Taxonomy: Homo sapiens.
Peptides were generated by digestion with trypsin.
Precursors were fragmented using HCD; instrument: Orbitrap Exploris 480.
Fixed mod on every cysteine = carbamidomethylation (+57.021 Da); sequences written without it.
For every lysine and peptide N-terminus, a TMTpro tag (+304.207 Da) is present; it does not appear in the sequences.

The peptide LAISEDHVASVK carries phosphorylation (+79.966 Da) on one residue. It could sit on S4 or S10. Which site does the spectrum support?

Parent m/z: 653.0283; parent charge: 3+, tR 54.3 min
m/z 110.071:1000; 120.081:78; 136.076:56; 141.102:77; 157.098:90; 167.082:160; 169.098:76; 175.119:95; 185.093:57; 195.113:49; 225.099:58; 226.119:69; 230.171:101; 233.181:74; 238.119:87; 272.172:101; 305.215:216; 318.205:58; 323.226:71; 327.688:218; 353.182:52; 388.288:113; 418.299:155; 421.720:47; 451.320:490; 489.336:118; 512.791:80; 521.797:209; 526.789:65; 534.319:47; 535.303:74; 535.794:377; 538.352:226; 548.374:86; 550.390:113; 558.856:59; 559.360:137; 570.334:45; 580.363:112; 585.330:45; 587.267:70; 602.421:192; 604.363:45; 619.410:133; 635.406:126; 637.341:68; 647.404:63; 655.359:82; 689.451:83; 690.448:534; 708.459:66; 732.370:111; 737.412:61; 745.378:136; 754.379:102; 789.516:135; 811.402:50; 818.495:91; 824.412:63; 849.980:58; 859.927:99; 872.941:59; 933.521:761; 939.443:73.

Localization to S10 is in line with b7(2+) at 535.794, b5 at 818.495 and b6 at 933.521; localization to S4 is not. Modification site S10, peptide LAISEDHVAS[+79.9663]VK.

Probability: 0.99
Fragment assignments:
451.320 y1
550.390 y2
418.299 b1
489.336 b2
602.421 b3
689.451 b4
818.495 b5
933.521 b6
535.794 b7(2+)
585.330 b8(2+)
619.410 y3-H3PO4
690.448 y4-H3PO4
789.516 y5-H3PO4
526.789 b7-H2O(2+)
655.359 b10-H3PO4(2+)
110.071 imm H
305.215 tag ion